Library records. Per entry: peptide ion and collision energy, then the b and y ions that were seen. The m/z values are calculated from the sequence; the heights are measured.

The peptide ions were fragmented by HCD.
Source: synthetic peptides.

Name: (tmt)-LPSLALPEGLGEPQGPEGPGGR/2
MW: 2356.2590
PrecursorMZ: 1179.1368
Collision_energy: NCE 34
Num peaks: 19
343.254 100 b1
386.215 9 y4
443.236 30 y5
527.339 10 b3
640.423 25 b4
669.331 5 y7
711.460 54 b5
726.353 8 y8
767.368 5 y16²⁺
824.544 64 b6
951.464 40 y10
1008.013 9 y21²⁺
1050.640 8 b8
1137.528 9 y12
1307.634 14 y14
1406.809 13 b12
1533.729 63 y16
1646.813 8 y17
1717.850 8 y18

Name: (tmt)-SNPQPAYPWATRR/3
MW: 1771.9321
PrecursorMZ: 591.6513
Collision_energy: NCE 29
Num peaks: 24
175.119 31 y1
252.156 1 y4²⁺
317.202 9 b1
331.220 2 y2
345.196 2 y5²⁺
393.722 40 y6²⁺
431.245 100 b2
475.254 10 y7²⁺
503.305 6 y4
528.298 6 b3
559.299 14 y9²⁺
656.357 71 b4
671.854 11 y11²⁺
689.384 7 y5
728.876 3 y12²⁺
753.409 3 b5
786.437 37 y6
799.917 8 b12²⁺
824.446 29 b6
949.500 7 y7
987.510 12 b7
1020.537 3 y8
1117.590 15 y9
1442.727 1 b11

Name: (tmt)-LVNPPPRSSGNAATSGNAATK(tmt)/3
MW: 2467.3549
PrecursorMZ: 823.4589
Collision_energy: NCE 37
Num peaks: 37
343.254 91 b1
376.276 45 y1
442.323 52 b2
477.323 35 y2
502.316 5 b7²⁺
548.361 24 y3
556.366 100 b3
619.398 13 y4
653.418 10 b4
674.880 6 b11²⁺
710.399 6 b12²⁺
733.441 6 y5
745.917 5 b13²⁺
790.462 13 y6
796.441 3 b14²⁺
811.426 2 y15²⁺
839.957 3 b15²⁺
859.953 3 y16²⁺
868.468 4 b16²⁺
877.494 15 y7
908.479 10 y17²⁺
925.490 10 b17²⁺
957.006 32 y18²⁺
961.008 2 b18²⁺
978.542 11 y8
996.527 3 b19²⁺
1003.625 5 b7
1014.027 12 y19²⁺
1049.579 10 y9
1063.561 10 y20²⁺
1090.657 4 b8
1120.616 8 y10
1234.659 2 y11
1291.680 2 y12
1378.712 2 y13
1465.744 4 y14
1735.929 2 b16

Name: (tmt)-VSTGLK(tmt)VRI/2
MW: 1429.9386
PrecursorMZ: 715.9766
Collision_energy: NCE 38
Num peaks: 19
288.203 8 y2
329.239 91 b1
387.271 7 y3
416.271 26 b2
457.821 5 y6²⁺
508.345 5 y7²⁺
517.318 14 b3
522.845 16 b6²⁺
551.861 10 y8²⁺
572.379 17 b7²⁺
574.340 6 b4
650.429 75 b8²⁺
687.424 18 b5
744.529 10 y4
857.613 5 y5
914.635 19 y6
1015.683 16 y7
1044.682 7 b6
1102.715 100 y8

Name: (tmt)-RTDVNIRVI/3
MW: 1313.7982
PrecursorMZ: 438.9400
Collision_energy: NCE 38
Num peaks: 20
132.102 6 y1
193.639 6 b1²⁺
231.170 5 y2
244.163 3 b2²⁺
301.677 100 b3²⁺
351.211 5 b4²⁺
387.271 13 y3
408.232 52 b5²⁺
464.774 15 b6²⁺
465.274 6 y8²⁺
500.355 14 y4
542.825 1 b7²⁺
602.346 2 b3
614.398 25 y5
701.414 1 b4
713.467 23 y6
815.457 4 b5
828.494 3 y7
928.541 1 b6
929.541 4 y8

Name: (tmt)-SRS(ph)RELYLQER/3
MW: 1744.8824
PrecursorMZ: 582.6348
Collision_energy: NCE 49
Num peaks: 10
175.119 100 y1
237.155 11 b2²⁺
304.162 11 y2
317.202 14 b1
432.220 13 y3
473.303 11 b2
545.304 23 y4
708.367 20 y5
821.452 8 y6
950.494 8 y7

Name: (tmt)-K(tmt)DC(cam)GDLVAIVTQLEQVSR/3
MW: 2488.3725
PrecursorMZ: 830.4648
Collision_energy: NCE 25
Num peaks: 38
175.119 9 y1
262.151 16 y2
294.218 2 b1²⁺
351.731 28 b2²⁺
361.219 7 y3
460.257 2 b4²⁺
480.759 5 y8²⁺
489.278 16 y4
517.771 80 b5²⁺
530.293 5 y9²⁺
574.313 26 b6²⁺
586.835 3 y10²⁺
618.321 23 y5
622.354 1 y11²⁺
623.847 85 b7²⁺
659.365 84 b8²⁺
715.908 100 b9²⁺
731.405 24 y6
765.442 83 b10²⁺
815.966 29 b11²⁺
859.463 22 y7
879.995 22 b12²⁺
936.537 20 b13²⁺
960.511 61 y8
1001.058 23 b14²⁺
1034.534 3 b5
1059.579 51 y9
1065.088 10 b15²⁺
1114.622 15 b16²⁺
1147.618 2 b6
1158.138 10 b17²⁺
1172.663 23 y10
1243.700 34 y11
1246.687 5 b7
1430.808 3 b9
1455.853 18 y13
1529.876 2 b10
1787.932 3 y16

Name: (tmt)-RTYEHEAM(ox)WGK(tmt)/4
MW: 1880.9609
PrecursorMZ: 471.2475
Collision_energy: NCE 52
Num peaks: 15
193.639 7 b1²⁺
244.163 11 b2²⁺
306.166 5 b5³⁺
325.695 9 b3²⁺
376.276 42 y1
386.271 9 b1
390.216 100 b4²⁺
433.297 99 y2
458.746 45 b5²⁺
487.319 3 b2
523.267 13 b6²⁺
619.377 12 y3
650.382 5 b3
779.425 33 b4
916.484 2 b5

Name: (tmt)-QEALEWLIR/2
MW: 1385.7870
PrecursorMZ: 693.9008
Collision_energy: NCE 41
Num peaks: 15
175.119 70 y1
288.203 9 y2
358.229 25 b1
401.287 7 y3
487.271 32 b2
558.308 43 b3
587.366 38 y4
671.393 39 b4
716.409 6 y5
800.435 100 b5
829.493 5 y6
900.530 20 y7
986.514 24 b6
1029.573 14 y8
1099.599 6 b7

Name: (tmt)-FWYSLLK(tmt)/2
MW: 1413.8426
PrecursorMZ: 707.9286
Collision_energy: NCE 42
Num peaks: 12
376.276 75 y1
377.239 100 b1
489.360 46 y2
563.318 45 b2
602.444 18 y3
689.476 35 y4
726.381 28 b3
813.413 35 b4
852.539 21 y5
926.497 16 b5
1038.619 14 y6
1039.581 12 b6

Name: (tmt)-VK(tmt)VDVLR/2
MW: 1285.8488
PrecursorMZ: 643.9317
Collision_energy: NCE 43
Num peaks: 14
175.119 100 y1
288.203 9 y2
329.239 20 b1
387.271 92 y3
450.800 88 b4²⁺
500.334 8 b5²⁺
502.298 6 y4
556.876 6 b6²⁺
601.367 8 y5
686.497 12 b2
785.565 5 b3
900.592 43 b4
958.625 8 y6
999.660 7 b5